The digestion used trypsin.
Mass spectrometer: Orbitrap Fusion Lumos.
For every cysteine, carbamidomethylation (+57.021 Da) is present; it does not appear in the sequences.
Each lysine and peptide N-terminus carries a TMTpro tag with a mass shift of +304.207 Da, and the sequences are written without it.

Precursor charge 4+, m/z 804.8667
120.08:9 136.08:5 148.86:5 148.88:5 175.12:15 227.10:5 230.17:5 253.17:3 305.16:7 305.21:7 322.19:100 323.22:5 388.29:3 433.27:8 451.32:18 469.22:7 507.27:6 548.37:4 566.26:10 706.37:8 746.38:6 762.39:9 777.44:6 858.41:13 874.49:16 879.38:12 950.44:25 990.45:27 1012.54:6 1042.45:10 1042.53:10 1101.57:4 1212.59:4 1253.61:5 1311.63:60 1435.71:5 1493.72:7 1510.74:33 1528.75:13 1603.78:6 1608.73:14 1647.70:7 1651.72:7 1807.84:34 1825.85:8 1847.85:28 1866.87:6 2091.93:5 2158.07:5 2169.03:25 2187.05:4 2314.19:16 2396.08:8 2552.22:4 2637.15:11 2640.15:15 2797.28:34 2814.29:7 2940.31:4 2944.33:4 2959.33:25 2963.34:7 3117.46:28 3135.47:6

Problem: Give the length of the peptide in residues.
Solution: 23 amino acid residues.

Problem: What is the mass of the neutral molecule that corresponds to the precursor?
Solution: From (m/z − 1.00728) × 4 we get 3215.438 Da.

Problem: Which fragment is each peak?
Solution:
175.12,y1 +R
322.19,y2 +F
566.26,y4 +ED
879.38,y7 +PTD
1042.45,y8 +Y
1311.63,y10 +LR
433.27,b1 +Q
706.37,b4 +ASD
950.44,b6 +ED
1253.61,b8 +FR
305.16,y2-NH3
2169.03,y17-H3PO4
1435.71,b10-H3PO4
1807.84,b13-H3PO4
2797.28,b21-H3PO4
1608.73,parent++
120.08,Imm-F
136.08,Imm-Y
305.21,tag ion

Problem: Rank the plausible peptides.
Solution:
* QASDEDFRIS[Phospho]QEDLRYPTDEDFR (0.99)

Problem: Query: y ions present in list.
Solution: y1, y2, y4, y7, y8 and y10.

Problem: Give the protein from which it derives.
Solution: RNA-binding protein 12B-B (Rbm12b2, Q66JV4), residues 656 to 678.